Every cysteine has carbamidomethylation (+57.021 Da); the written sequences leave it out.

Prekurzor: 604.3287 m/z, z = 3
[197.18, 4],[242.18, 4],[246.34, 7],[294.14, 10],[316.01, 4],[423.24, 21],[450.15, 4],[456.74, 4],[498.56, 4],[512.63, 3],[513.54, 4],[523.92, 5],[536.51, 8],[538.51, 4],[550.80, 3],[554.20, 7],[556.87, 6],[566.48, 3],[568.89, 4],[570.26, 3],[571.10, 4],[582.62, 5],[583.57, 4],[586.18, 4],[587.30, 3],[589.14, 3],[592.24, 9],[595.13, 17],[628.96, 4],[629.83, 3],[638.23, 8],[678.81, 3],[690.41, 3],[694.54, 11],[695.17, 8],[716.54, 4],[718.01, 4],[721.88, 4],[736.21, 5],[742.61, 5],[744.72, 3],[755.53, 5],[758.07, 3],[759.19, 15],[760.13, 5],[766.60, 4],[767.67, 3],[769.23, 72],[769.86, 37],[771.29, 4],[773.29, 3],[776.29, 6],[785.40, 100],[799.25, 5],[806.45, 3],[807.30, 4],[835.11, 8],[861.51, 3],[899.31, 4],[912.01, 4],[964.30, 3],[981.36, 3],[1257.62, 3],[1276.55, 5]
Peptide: AAVPSGASTGIYEALELR[Label:13C(6)], near certain, 99%
Modifications: a heavy SILAC label on R18
Bonds covered: 8 of 17
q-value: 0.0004
Order not shown by the fragments: P4-A7, S8-G10, Y12-A14, L17-R18
Peak labels: {"b3": 242.18, "y2": 294.14, "y3": 423.24, "b11^2": 456.74, "y4": 536.51, "b7": 554.20, "b14^2": 638.23, "b15^2": 694.54, "b16^2": 759.19, "y15^2": 785.40, "b10": 799.25, "y16^2": 835.11, "y7": 899.31, "y11": 1257.62}

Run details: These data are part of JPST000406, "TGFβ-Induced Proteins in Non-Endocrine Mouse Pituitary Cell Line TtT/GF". Species sampled: Mus musculus. TtT/GF cells SILAC-labelled (light Arg/Lys vs 13C6 Arg/Lys); vehicle (light) mixed with TGFβ or SB431542 (heavy) samples; proteins fractionated into about 24 fractions; LC-MS/MS on LTQ Orbitrap. Sample conditions: strain: TtT/GF; material: cultured cells; silac mix: vehicle (light) and SB431542 TGFβ receptor I inhibitor (heavy); fraction: fraction 4. Proteolytic enzyme: trypsin. The peptides were measured on LTQ Orbitrap. Fragments were measured at unit resolution, so match them within 0.5 m/z.